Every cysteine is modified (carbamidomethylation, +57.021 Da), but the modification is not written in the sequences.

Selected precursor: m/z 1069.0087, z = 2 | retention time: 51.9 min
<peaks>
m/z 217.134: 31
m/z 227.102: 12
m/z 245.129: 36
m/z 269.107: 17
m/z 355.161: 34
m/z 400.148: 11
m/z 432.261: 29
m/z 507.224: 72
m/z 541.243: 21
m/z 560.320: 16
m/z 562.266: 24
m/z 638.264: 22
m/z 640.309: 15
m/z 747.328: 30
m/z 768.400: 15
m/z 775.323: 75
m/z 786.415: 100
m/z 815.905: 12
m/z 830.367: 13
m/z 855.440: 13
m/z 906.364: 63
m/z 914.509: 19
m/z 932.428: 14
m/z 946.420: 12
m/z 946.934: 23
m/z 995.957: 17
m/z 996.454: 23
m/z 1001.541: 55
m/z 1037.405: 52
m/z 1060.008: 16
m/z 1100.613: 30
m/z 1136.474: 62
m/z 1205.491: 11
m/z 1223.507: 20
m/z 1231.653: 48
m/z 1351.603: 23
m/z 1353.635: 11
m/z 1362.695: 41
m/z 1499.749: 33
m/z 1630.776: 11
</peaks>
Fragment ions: a2 (217.134); internal PE (227.102); b2 (245.129); internal MH (269.107); internal PEQ (355.161); internal MHM (400.148); y3 (432.261); b4 (507.224); internal PEQW (541.243); y4 (560.320); b5 (638.264); internal PEQWV (640.309); a6 (747.328); y6-H2O (768.400); b6 (775.323); y6 (786.415); y13 2+ (815.905); b7 (906.364); y7 (914.509); b15 2+ (946.420); b16 2+ (995.957); b16 2+ isotope (996.454); y8 (1001.541); b8 (1037.405); precursor-H2O 2+ (1060.008); y9 (1100.613); b9 (1136.474); b10-H2O (1205.491); b10 (1223.507); y10 (1231.653); b11 (1351.603); y11 (1362.695); y12 (1499.749)
Proposed peptide: PFFDMHMMVSKPEQWVK (99%)
Modified residues: none | Molecular formula: C99H145N23O24S3 | Theoretical neutral mass: 2135.9995 Da | Explained intensity: 91% | Bond coverage: 13 of 16 | Observed mass: 2136.003 Da

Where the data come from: Biological source: Homo sapiens. Ion dissociation was performed by HCD.